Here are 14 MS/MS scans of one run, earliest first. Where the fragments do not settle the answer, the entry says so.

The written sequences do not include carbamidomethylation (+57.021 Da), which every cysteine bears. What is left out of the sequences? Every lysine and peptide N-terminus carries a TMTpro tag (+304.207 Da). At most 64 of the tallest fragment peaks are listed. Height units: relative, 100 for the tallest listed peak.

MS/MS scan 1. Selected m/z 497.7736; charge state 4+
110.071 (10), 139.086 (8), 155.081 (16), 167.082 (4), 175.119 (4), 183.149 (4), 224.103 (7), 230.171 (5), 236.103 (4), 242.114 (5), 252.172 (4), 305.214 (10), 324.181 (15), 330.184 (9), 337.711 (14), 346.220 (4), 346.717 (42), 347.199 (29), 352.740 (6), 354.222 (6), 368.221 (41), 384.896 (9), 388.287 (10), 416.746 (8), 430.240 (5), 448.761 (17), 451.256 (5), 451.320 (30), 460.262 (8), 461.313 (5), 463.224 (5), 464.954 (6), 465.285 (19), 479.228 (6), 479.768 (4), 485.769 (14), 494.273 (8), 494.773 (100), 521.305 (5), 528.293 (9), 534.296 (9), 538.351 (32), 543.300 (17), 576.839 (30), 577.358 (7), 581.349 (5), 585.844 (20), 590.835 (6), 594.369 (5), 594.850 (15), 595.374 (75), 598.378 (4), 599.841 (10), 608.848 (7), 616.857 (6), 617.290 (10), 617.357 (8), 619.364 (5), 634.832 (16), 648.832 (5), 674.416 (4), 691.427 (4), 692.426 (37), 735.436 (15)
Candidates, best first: {"RHHPSS[Phospho]PLPGSK": "good, 85%", "RHHPS[Phospho]SPLPGSK": "speculative, 10%"}
Too few site-determining ions to place the modification firmly.
Precursor mass error: +0.2 ppm; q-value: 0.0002; Taxon: Homo sapiens
Marked peaks, assuming the first: 110.071 is imm. H | 155.081 is internal-PG | 224.103 is internal-PGS-H2O | 242.114 is internal-PGS | 305.214 is cleaved tag | 337.711 is y4-H2O^2 | 346.717 is y4^2 | 368.221 is b3^2 | 416.746 is b4^2 | 451.256 is b5-H2O^2 | 451.320 is y1 | 460.262 is b5^2 | 461.313 is b1 | 494.773 is b6-H3PO4^2 | 538.351 is y2 | 543.300 is b7-H3PO4^2 | 577.358 is y3-H2O | 581.349 is b2-NH3 | 595.374 is y3 | 598.378 is b2 | 599.841 is b8-H3PO4^2 | 648.832 is b8^2 | 674.416 is y4-H2O | 692.426 is y4 | 735.436 is b3

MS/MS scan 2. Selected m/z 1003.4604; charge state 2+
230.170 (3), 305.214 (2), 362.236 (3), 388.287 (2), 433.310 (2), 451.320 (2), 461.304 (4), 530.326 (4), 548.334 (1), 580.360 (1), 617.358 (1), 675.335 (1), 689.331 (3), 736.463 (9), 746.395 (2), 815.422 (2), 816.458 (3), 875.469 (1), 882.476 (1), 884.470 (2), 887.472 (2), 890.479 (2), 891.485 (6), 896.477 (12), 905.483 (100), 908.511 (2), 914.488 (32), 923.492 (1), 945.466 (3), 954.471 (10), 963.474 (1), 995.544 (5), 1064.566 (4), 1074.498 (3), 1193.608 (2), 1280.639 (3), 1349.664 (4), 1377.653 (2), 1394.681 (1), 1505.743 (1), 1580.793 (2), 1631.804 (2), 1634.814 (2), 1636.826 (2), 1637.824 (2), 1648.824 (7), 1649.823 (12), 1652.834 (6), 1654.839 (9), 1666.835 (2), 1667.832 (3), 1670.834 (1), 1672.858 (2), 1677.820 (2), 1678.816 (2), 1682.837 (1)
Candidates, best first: {"GVS[Phospho]SES[Phospho]SGDREK": "tentative, 60%", "GVSS[Phospho]ES[Phospho]SGDREK": "tentative, 40%"}
Too few site-determining ions to place the modification firmly.
Taxon: Homo sapiens
Marked peaks, assuming the first: 305.214 is cleaved tag | 362.236 is b1 | 433.310 is a2 | 451.320 is y1 | 461.304 is b2 | 530.326 is b3-H3PO4 | 580.360 is y2 | 617.358 is b4-H3PO4 | 736.463 is y3 | 746.395 is b5-H3PO4 | 891.485 is y5-NH3 | 908.511 is y5 | 954.471 is prec-H3PO4^2 | 995.544 is y6 | 1064.566 is y7-H3PO4 | 1193.608 is y8-H3PO4 | 1280.639 is y9-H3PO4

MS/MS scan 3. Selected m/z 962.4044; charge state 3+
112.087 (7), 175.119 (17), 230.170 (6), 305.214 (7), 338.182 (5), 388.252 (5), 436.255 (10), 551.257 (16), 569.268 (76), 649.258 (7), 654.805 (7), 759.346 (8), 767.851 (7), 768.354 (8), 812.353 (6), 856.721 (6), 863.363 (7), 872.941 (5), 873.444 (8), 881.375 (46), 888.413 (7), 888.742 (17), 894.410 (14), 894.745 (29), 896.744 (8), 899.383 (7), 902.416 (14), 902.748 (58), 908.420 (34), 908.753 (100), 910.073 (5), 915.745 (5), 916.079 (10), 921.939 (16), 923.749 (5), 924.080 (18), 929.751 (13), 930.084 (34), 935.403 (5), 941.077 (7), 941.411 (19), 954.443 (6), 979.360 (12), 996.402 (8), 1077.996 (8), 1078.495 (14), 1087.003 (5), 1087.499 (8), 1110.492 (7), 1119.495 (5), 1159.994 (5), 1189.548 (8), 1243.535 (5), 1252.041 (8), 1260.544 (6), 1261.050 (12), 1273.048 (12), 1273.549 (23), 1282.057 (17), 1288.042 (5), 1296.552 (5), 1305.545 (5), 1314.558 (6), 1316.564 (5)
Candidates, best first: {"MGPSGGEGM[Oxidation]EPERRDS[Phospho]QDGSSYR": "tentative, 40%", "MGPS[Phospho]GGEGM[Oxidation]EPERRDSQDGSSYR": "tentative, 40%", "M[Oxidation]GPSGGEGMEPERRDS[Phospho]QDGSSYR": "speculative, 10%"}
Too few site-determining ions to place the modification firmly.
Taxon: Homo sapiens
Marked peaks, assuming the first: 112.087 is imm. R-NH3 | 175.119 is y1 | 305.214 is cleaved tag | 338.182 is y2 | 436.255 is b1 | 551.257 is y5-H2O | 569.268 is y5 | 654.805 is y11-H3PO4^2 | 767.851 is y13-H3PO4^2 | 768.354 is y13-H3PO4^2+i | 812.353 is y7 | 929.751 is prec-H3PO4^3 | 930.084 is prec-H3PO4^3+i | 941.077 is prec-CH4SO^3 | 941.411 is prec-CH4SO^3+i | 979.360 is y8 | 996.402 is y9-H3PO4 | 1189.548 is b10-CH4SO

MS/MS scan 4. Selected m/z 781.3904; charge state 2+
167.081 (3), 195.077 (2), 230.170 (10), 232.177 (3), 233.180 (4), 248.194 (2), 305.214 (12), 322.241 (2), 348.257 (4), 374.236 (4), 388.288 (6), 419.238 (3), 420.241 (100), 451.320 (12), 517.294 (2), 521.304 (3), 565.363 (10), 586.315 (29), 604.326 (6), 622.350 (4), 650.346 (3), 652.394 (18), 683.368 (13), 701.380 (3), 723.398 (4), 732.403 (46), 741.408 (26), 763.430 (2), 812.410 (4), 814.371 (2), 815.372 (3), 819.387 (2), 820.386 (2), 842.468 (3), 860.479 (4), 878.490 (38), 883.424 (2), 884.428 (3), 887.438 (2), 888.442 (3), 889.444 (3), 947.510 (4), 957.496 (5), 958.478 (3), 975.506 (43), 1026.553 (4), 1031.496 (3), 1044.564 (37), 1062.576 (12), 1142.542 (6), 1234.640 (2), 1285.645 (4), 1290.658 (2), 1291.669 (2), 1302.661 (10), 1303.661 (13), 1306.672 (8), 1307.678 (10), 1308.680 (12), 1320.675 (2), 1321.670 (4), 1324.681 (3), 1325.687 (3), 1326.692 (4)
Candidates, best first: {"DPS[Phospho]PESNK": "firm, 99%"}
Precursor mass error: -1.2 ppm; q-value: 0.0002; Taxon: Homo sapiens
Marked peaks: 305.214 is cleaved tag | 420.241 is b1 | 451.320 is y1 | 517.294 is b2 | 565.363 is y2 | 586.315 is b3-H3PO4 | 652.394 is y3 | 683.368 is b4-H3PO4 | 732.403 is prec-H3PO4^2 | 763.430 is y4-H2O | 812.410 is b5-H3PO4 | 860.479 is y5-H2O | 878.490 is y5 | 947.510 is y6-H3PO4 | 1044.564 is y7-H3PO4 | 1142.542 is y7

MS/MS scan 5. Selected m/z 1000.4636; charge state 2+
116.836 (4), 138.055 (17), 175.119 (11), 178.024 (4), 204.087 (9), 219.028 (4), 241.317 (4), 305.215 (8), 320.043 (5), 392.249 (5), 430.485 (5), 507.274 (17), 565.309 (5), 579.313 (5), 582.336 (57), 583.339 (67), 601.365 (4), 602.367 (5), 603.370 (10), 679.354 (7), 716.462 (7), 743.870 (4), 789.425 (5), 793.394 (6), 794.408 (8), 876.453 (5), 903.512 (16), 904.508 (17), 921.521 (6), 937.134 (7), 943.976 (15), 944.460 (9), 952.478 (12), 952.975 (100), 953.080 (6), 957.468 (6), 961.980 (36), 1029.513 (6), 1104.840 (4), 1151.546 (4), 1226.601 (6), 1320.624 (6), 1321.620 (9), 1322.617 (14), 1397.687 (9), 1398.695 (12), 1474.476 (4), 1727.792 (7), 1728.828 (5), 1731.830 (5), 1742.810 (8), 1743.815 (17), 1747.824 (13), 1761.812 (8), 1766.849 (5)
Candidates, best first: {"SDATNYASHS[Phospho]PPVNR": "tentative, 60%", "SDATNYAS[Phospho]HSPPVNR": "speculative, 20%", "SDATNY[Phospho]ASHSPPVNR": "speculative, 5%"}
Too few site-determining ions to place the modification firmly.
Taxon: Homo sapiens
Marked peaks, assuming the first: 175.119 is y1 | 305.215 is cleaved tag | 392.249 is b1 | 507.274 is b2 | 565.309 is y5-NH3 | 582.336 is y5 | 679.354 is b4 | 793.394 is b5 | 1320.624 is b10-H3PO4 | 1321.620 is b10-H3PO4+i | 1322.617 is b10-H3PO4+2i

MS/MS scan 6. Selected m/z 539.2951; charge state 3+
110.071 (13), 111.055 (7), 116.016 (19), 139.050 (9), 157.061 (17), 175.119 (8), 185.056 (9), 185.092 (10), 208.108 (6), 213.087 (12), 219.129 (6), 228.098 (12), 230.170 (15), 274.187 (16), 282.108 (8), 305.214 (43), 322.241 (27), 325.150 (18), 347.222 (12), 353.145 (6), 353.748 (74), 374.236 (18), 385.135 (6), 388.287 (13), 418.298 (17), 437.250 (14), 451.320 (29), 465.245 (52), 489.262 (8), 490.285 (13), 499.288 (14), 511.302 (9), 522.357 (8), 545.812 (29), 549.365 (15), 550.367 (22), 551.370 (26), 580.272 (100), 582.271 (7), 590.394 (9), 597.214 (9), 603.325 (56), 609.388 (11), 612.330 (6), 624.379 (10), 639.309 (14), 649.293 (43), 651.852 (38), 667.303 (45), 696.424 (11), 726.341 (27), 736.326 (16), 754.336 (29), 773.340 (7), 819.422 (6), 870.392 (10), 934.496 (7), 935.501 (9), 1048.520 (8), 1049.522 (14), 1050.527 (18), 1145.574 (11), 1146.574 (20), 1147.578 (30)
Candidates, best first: {"LHS[Phospho]PTSSAK": "good, 90%"}
Precursor mass error: +0.4 ppm; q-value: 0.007; Taxon: Homo sapiens
Marked peaks: 110.071 is imm. H | 305.214 is cleaved tag | 418.298 is b1 | 451.320 is y1 | 522.357 is y2 | 609.388 is y3 | 624.379 is b3-H3PO4 | 696.424 is y4

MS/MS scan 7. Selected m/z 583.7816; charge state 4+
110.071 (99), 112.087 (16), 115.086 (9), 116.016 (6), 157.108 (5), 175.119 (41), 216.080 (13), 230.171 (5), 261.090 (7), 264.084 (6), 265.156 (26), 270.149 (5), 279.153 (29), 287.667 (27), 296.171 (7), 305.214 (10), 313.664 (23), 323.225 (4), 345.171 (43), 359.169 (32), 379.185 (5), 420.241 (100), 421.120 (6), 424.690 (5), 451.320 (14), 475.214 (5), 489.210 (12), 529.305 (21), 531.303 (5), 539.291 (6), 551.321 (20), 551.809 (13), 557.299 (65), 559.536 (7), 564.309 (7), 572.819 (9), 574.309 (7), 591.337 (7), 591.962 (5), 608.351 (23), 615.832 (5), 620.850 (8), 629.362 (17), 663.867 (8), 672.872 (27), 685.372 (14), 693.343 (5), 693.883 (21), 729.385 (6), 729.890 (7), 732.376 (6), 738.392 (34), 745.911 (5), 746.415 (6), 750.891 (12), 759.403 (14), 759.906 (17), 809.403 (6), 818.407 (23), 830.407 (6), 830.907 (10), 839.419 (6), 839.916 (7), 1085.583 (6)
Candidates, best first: {"DHCMEIT[Phospho]IRNSPYRR": "tentative, 55%", "DHCMEITIRNS[Phospho]PYRR": "tentative, 45%"}
Too few site-determining ions to place the modification firmly.
Taxon: Homo sapiens
Marked peaks, assuming the first: 110.071 is imm. H | 112.087 is imm. R-NH3 | 157.108 is y1-H2O | 175.119 is y1 | 261.090 is internal-ME | 270.149 is b2-H2O^2 | 279.153 is b2^2 | 296.171 is y4^2 | 305.214 is cleaved tag | 359.169 is b3^2 | 420.241 is b1 | 421.120 is internal-CME | 424.690 is b4^2 | 489.210 is b5^2 | 529.305 is a2 | 531.303 is y8^2 | 539.291 is b2-H2O | 557.299 is b2 | 572.819 is y9-H3PO4^2 | 574.309 is y4-NH3 | 591.337 is y4 | 629.362 is y10-H3PO4^2 | 693.883 is y11-H3PO4^2 | 759.403 is y12-H3PO4^2 | 759.906 is y12-H3PO4^2+i | 839.419 is y13-H3PO4^2 | 839.916 is y13-H3PO4^2+i

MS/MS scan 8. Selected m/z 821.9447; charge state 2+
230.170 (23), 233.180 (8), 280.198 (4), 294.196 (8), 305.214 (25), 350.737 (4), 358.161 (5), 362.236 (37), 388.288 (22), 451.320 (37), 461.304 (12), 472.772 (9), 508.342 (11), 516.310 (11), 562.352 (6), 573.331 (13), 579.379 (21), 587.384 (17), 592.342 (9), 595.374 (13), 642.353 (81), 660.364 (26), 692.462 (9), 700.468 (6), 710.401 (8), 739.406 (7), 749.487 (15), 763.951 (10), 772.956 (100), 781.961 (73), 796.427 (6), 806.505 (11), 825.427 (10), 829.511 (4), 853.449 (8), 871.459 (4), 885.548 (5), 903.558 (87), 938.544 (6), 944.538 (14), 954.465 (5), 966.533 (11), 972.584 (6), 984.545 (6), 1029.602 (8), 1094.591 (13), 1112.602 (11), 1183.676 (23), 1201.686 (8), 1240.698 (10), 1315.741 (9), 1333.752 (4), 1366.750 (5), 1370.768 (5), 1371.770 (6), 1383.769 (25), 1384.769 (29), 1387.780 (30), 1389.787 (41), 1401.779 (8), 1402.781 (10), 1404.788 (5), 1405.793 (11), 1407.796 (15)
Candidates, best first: {"GPGGS[Phospho]PGGLQK": "firm, 99%"}
Precursor mass error: +0.7 ppm; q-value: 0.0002; Taxon: Homo sapiens
Marked peaks: 305.214 is cleaved tag | 362.236 is b1 | 451.320 is y1 | 516.310 is b3 | 562.352 is y2-NH3 | 573.331 is b4 | 579.379 is y2 | 592.342 is y10-H3PO4^2 | 642.353 is b5-H3PO4 | 692.462 is y3 | 739.406 is b6-H3PO4 | 749.487 is y4 | 772.956 is prec-H3PO4^2 | 796.427 is b7-H3PO4 | 806.505 is y5 | 853.449 is b8-H3PO4 | 903.558 is y6 | 966.533 is b9-H3PO4 | 972.584 is y7-H3PO4 | 1029.602 is y8-H3PO4 | 1094.591 is b10-H3PO4 | 1183.676 is y10-H3PO4

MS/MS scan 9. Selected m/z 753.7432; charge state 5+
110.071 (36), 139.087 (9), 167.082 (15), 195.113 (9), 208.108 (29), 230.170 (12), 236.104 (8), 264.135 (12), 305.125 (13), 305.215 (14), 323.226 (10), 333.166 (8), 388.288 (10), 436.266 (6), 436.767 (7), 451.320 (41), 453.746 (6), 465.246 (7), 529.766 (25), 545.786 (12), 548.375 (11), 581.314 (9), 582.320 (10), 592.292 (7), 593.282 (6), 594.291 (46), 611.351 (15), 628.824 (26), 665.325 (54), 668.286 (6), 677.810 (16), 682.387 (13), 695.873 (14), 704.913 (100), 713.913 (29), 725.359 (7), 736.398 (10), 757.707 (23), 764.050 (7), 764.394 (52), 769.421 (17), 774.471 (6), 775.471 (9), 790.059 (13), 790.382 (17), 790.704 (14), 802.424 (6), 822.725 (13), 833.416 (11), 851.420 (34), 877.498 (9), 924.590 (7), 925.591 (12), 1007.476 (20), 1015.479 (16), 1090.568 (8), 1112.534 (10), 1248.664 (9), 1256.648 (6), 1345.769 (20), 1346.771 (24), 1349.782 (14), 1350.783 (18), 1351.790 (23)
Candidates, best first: {"CEAVSSS[Phospho]PPPPPCAQNPLHPS[Phospho]PSHSACK": "fair, 80%", "CEAVSS[Phospho]SPPPPPCAQNPLHPS[Phospho]PSHSACK": "speculative, 15%"}
Too few site-determining ions to place the modification firmly.
Taxon: Homo sapiens
Marked peaks, assuming the first: 110.071 is imm. H | 195.113 is internal-PP | 305.215 is cleaved tag | 451.320 is y1 | 453.746 is y5^2 | 465.246 is b1 | 545.786 is y7^2 | 594.291 is b2 | 611.351 is y2 | 628.824 is y9-H3PO4^2 | 665.325 is b3 | 668.286 is internal-PPCAQN | 677.810 is y9^2 | 682.387 is y3 | 736.398 is a4 | 764.394 is b4 | 769.421 is y4 | 802.424 is y12-H3PO4^2 | 822.725 is y19^3 | 833.416 is b5-H2O | 851.420 is b5 | 1007.476 is b7-H3PO4 | 1090.568 is y7 | 1256.648 is y9-H3PO4

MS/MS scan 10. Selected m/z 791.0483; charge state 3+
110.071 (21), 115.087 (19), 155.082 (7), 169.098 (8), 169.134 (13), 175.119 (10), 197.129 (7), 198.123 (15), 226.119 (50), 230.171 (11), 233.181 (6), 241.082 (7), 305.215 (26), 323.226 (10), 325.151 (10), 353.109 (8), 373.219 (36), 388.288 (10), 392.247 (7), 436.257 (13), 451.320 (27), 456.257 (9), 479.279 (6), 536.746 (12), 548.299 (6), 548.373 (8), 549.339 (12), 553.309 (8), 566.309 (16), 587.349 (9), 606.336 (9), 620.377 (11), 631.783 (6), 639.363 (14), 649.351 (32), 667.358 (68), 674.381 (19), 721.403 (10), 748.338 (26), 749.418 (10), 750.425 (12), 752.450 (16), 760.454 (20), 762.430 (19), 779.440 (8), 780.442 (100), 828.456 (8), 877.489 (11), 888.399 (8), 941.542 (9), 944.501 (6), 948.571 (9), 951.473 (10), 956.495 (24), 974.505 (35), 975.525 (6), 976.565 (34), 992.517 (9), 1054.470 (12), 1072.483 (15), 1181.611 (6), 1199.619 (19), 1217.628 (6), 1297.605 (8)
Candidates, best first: {"SSSTLPVPQPSS[Phospho]APPT[Phospho]PTR": "good, 90%", "SSSTLPVPQPS[Phospho]SAPPT[Phospho]PTR": "speculative, 10%"}
Too few site-determining ions to place the modification firmly.
Precursor mass error: +1.5 ppm; Taxon: Homo sapiens
Marked peaks, assuming the first: 169.098 is internal-AP | 169.134 is internal-PV-CO | 175.119 is y1 | 197.129 is internal-PV | 198.123 is internal-PQ-CO | 226.119 is internal-PQ | 305.215 is cleaved tag | 373.219 is y3 | 392.247 is b1 | 456.257 is y4-H3PO4 | 479.279 is b2 | 536.746 is y10-H3PO4^2 | 548.299 is b3-H2O | 553.309 is y5-H3PO4 | 566.309 is b3 | 639.363 is a4 | 649.351 is b4-H2O | 667.358 is b4 | 721.403 is y7-H3PO4 | 748.338 is y6 | 752.450 is a5 | 762.430 is b5-H2O | 780.442 is b5 | 877.489 is b6 | 888.399 is y8-H3PO4 | 948.571 is a7 | 976.565 is b7 | 1072.483 is y10-H3PO4 | 1297.605 is y12-H3PO4

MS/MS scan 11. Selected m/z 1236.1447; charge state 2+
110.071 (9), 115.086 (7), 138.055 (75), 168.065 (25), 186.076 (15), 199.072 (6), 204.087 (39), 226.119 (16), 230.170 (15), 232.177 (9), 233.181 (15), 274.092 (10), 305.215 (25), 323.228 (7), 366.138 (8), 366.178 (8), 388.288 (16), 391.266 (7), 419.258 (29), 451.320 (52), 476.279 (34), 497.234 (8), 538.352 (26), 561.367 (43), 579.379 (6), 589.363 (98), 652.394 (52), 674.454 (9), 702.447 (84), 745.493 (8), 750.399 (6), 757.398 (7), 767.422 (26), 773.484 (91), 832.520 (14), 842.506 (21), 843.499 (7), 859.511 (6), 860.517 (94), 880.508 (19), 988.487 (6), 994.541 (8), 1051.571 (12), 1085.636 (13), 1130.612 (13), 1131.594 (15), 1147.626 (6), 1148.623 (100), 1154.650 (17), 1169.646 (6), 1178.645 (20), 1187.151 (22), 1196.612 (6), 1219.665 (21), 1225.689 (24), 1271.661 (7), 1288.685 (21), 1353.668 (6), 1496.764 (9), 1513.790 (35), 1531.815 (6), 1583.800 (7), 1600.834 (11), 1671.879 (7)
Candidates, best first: {"NGILASPQS[Phospho]APGNLDNSK": "firm, 99%"}
Precursor mass error: +1.4 ppm; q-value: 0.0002
Marked peaks: 226.119 is internal-PQ | 305.215 is cleaved tag | 391.266 is a1 | 419.258 is b1 | 451.320 is y1 | 476.279 is b2 | 497.234 is internal-PGNLD | 538.352 is y2 | 561.367 is a3 | 589.363 is b3 | 652.394 is y3 | 674.454 is a4 | 702.447 is b4 | 745.493 is a5 | 750.399 is y4-NH3 | 757.398 is y12-H3PO4^2 | 767.422 is y4 | 773.484 is b5 | 832.520 is a6 | 842.506 is b6-H2O | 860.517 is b6 | 880.508 is y5 | 994.541 is y6 | 1051.571 is y7 | 1085.636 is b8 | 1130.612 is y8-H2O | 1131.594 is y8-NH3 | 1148.623 is y8 | 1154.650 is b9-H3PO4 | 1187.151 is prec-H3PO4^2 | 1219.665 is y9 | 1225.689 is b10-H3PO4 | 1288.685 is y10-H3PO4 | 1513.790 is y12-H3PO4 | 1600.834 is y13-H3PO4

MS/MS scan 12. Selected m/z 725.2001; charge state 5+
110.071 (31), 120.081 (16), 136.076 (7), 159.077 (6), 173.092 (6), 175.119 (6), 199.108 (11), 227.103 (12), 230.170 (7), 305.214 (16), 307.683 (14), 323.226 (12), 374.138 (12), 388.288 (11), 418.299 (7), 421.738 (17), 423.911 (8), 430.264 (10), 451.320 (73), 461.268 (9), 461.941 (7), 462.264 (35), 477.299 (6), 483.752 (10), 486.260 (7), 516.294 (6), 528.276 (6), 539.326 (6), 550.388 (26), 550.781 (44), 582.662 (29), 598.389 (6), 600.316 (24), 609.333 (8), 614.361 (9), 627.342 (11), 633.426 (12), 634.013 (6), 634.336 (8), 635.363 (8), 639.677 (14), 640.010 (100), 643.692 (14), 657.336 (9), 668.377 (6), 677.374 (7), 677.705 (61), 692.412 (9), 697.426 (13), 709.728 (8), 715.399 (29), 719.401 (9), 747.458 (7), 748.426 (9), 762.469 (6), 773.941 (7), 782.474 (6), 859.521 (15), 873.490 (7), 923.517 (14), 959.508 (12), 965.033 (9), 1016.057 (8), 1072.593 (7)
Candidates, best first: {"TAHLDEEVNKGDILVVATGQPEM[Oxidation]VK": "good, 90%"}
Precursor mass error: -7.3 ppm; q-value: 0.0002; Taxon: Homo sapiens
Marked peaks: 110.071 is imm. H | 159.077 is internal-TG | 173.092 is internal-AT | 199.108 is internal-PE-CO | 227.103 is internal-PE | 305.214 is cleaved tag | 307.683 is b3^2 | 374.138 is internal-PEM[Oxidation] | 421.738 is b5^2 | 430.264 is y5-CH4SO^2 | 451.320 is y1 | 462.264 is y5^2 | 477.299 is b2 | 486.260 is b6^2 | 550.388 is y2 | 550.781 is b7^2 | 582.662 is b10^3 | 600.316 is b8^2 | 614.361 is b3 | 633.426 is y3-CH4SO | 640.010 is b12^3 | 657.336 is b9^2 | 677.705 is b13^3 | 697.426 is y3 | 715.399 is b14^3 | 719.401 is internal-NKGD | 748.426 is b15^3 | 762.469 is y4-CH4SO | 859.521 is y5-CH4SO | 873.490 is b10^2 | 923.517 is y5 | 959.508 is b12^2 | 1016.057 is b13^2 | 1072.593 is b14^2

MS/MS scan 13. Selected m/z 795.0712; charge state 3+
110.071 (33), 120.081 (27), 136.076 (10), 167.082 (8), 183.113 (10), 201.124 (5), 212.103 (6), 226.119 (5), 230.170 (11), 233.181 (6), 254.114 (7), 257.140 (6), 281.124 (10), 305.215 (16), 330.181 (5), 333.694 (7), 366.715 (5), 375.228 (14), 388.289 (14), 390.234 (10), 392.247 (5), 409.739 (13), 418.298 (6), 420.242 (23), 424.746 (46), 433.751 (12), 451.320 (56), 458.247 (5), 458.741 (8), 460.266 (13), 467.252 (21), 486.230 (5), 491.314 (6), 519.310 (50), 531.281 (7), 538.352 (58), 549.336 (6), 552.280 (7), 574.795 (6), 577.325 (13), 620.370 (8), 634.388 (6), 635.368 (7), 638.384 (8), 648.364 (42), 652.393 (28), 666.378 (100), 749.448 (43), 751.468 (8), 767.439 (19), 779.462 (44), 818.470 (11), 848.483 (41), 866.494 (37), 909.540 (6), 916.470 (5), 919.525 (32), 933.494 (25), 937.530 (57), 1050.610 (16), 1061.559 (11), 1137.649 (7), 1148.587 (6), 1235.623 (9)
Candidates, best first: {"DVFLSAISSGADS[Phospho]PNSK": "firm, 99%"}
Precursor mass error: -2.0 ppm; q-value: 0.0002; Taxon: Homo sapiens
Marked peaks: 120.081 is imm. F | 183.113 is internal-LS-H2O | 201.124 is internal-LS | 212.103 is internal-PN | 305.215 is cleaved tag | 366.715 is y4-NH3^2 | 375.228 is y4^2 | 392.247 is a1 | 409.739 is y5-H3PO4^2 | 420.242 is b1 | 451.320 is y1 | 467.252 is y6-H3PO4^2 | 491.314 is a2 | 519.310 is b2 | 531.281 is y8-H3PO4^2 | 538.352 is y2 | 574.795 is y9-H3PO4^2 | 634.388 is y3-H2O | 635.368 is y3-NH3 | 638.384 is a3 | 648.364 is b3-H2O | 652.393 is y3 | 666.378 is b3 | 749.448 is y4 | 751.468 is a4 | 779.462 is b4 | 818.470 is y5-H3PO4 | 848.483 is b5-H2O | 866.494 is b5 | 909.540 is a6 | 919.525 is b6-H2O | 933.494 is y6-H3PO4 | 937.530 is b6 | 1050.610 is b7 | 1061.559 is y8-H3PO4 | 1137.649 is b8 | 1148.587 is y9-H3PO4 | 1235.623 is y10-H3PO4

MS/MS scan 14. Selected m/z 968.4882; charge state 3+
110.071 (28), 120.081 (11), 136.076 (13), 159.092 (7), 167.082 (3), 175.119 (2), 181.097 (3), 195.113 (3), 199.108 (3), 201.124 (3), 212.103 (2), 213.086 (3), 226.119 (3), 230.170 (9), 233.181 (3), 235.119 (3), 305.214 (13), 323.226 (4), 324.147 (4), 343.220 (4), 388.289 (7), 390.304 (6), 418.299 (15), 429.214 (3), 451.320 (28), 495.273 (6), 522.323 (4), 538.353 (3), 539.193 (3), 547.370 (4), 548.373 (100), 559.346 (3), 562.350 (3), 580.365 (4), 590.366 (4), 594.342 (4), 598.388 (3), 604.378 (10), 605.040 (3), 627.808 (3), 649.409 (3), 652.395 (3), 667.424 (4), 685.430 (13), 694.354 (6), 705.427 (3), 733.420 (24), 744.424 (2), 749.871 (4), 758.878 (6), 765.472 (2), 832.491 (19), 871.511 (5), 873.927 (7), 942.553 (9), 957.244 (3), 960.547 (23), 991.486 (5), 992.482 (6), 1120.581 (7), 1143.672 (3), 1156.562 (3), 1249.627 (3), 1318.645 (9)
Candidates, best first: {"LWEVQCES[Phospho]PTFTVAWHPK": "firm, 98%"}
Precursor mass error: +1.8 ppm; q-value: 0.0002; Taxon: Homo sapiens
Marked peaks: 110.071 is imm. H | 120.081 is imm. F | 159.092 is imm. W | 181.097 is internal-PT-H2O | 199.108 is internal-PT | 201.124 is internal-TV | 235.119 is internal-HP | 305.214 is cleaved tag | 324.147 is internal-WH | 343.220 is y3^2 | 390.304 is a1 | 418.299 is b1 | 451.320 is y1 | 548.373 is y2 | 604.378 is b2 | 667.424 is y3-H2O | 685.430 is y3 | 705.427 is a3 | 733.420 is b3 | 744.424 is y10^2 | 832.491 is b4 | 871.511 is y4 | 942.553 is y5 | 960.547 is b5 | 1120.581 is b6 | 1249.627 is b7 | 1318.645 is b8-H3PO4

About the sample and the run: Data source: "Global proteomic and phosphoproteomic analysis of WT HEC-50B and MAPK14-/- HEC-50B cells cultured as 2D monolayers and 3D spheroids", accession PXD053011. The sample was taken from Homo sapiens. The study asks how 3D spheroid culture, which mimics malignant peritoneal effusion, changes the proteome and phosphoproteome of high grade endometrial carcinoma cells, and whether the kinase MAPK14 (p38a) is needed for these changes. Wild type and MAPK14 knockout HEC-50B cells were grown as 2D monolayers or 3D spheroids for 12 days in biological triplicate, then TMTpro 16plex labelled and pooled. These runs are the phosphopeptide-enriched fractions of the pooled plex. CSK lysis, reduction/alkylation, LysC/trypsin digestion, TMTpro 16plex labelling, pooling, high pH reversed-phase fractionation, Fe-NTA phosphopeptide enrichment; nanoLC on Aurora C18, 100 min gradient, Orbitrap Exploris 480 turboTMTpro, HCD. Recorded for this sample: strain: HEC-50B; material: cells; time: 12 days culture; extract: phosphopeptides (Fe-NTA enrichment); mixed conditions: wild type and MAPK14 knockout, 2D monolayer and 3D spheroid; fraction: 4. Enzymatic digestion was performed using trypsin. Instrument = Orbitrap Exploris 480; fragmentation = HCD.